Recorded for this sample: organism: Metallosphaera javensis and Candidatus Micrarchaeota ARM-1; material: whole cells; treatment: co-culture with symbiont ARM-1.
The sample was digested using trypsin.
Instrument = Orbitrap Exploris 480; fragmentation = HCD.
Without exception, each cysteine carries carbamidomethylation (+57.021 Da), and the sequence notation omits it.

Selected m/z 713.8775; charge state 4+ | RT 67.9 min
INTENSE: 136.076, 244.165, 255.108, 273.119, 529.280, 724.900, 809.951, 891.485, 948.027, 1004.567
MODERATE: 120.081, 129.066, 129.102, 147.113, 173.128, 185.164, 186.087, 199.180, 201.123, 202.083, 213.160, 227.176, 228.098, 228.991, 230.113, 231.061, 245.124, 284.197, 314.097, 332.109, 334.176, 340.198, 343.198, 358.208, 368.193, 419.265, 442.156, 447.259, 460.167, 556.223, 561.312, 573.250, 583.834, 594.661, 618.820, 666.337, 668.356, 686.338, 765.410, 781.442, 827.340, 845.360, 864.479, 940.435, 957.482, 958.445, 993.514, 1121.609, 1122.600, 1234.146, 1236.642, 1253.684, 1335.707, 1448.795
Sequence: AGGSIN(deam)DTQLIYGIIVDKEVVHPGMPK, probability 65% / AGGSINDTQ(deam)LIYGIIVDKEVVHPGMPK, probability 30%
Measured neutral mass: 2851.481 Da
Interpreted peaks for the leading candidate: [(129.066, "b2"), (129.102, "y1-H2O"), (136.076, "Imm-Y"), (147.113, "y1"), (173.128, "int SI-CO"), (185.164, "int IV-CO"), (186.087, "b3"), (199.180, "int LI-CO"), (201.123, "int SI"), (202.083, "int GGS"), (213.160, "int IV"), (227.176, "int LI"), (230.113, "int TQ"), (231.061, "int N(deam)D"), (244.165, "y2"), (245.124, "a4"), (255.108, "b4-H2O"), (273.119, "b4"), (284.197, "int GII"), (314.097, "int N(deam)DT-H2O"), (332.109, "int N(deam)DT"), (334.176, "int IYG"), (343.198, "int TQL"), (368.193, "b5-H2O"), (447.259, "int LIYG"), (460.167, "int N(deam)DTQ"), (529.280, "y5"), (561.312, "y10++"), (594.661, "y16+++"), (618.820, "y11++"), (666.337, "y6"), (668.356, "y12++"), (724.900, "y13++"), (765.410, "y7"), (781.442, "y14++"), (809.951, "y15++"), (845.360, "b9"), (864.479, "y8"), (891.485, "y16++"), (940.435, "b10-H2O"), (948.027, "y17++"), (958.445, "b10"), (993.514, "y9"), (1004.567, "y18++"), (1121.609, "y10"), (1234.146, "y22++"), (1236.642, "y11"), (1335.707, "y12"), (1448.795, "y13")]